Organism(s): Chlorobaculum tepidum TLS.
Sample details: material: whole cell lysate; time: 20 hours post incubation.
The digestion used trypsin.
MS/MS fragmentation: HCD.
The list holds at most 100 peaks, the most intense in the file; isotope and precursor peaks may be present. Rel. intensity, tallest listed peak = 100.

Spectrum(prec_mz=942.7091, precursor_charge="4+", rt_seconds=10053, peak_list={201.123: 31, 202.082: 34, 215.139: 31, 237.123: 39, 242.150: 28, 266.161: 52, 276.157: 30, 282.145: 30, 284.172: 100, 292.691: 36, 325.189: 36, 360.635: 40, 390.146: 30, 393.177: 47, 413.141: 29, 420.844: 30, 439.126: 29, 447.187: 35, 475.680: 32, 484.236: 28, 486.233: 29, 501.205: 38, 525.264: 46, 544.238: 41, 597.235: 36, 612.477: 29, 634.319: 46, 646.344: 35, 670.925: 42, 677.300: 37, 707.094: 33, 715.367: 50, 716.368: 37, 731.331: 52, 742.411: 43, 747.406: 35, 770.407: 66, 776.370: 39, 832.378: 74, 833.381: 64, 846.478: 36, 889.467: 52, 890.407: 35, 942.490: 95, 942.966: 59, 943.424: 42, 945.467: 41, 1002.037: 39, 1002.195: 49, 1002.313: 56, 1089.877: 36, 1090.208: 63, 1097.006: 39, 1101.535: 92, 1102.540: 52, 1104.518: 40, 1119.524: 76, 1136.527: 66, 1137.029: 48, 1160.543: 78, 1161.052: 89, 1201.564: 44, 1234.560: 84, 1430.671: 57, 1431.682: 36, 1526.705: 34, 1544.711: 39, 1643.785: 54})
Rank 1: NSNNAPPSFDLILLGLGDDGHTASLM(+15.99)PDDKGALEEK
P(correct): 60%
Also possible: n/a
Neutral mass: 3766.807 Da
Explained peaks:
y2: 276.157
y6: 646.344
y8: 889.467
y10: 1101.535
y22++: 1136.527
y31+++: 1089.877
b2: 202.082
b5: 501.205
y13-H2O: 1430.671
b4-NH3: 413.141
b7-H2O: 677.300
PPS internal: 282.145
PSFD internal: 447.187
PPSFD internal: 544.238
y31+++ M+1: 1090.208
y10 M+1: 1102.540
y22++ M+1: 1137.029
y13-H2O M+1: 1431.682
Another precursor seems to contribute: IGATYQLVQNM(+15.99)TLGATYFHVNPVDSSLTGSTSDHK (4+), giving b3 242.150, y2 284.172, y4 486.233, b6 634.319, y7 731.331, b7 747.406, y8 832.378, b8 846.478, y9 945.467, y11 1119.524, y12 1234.560, y16 1643.785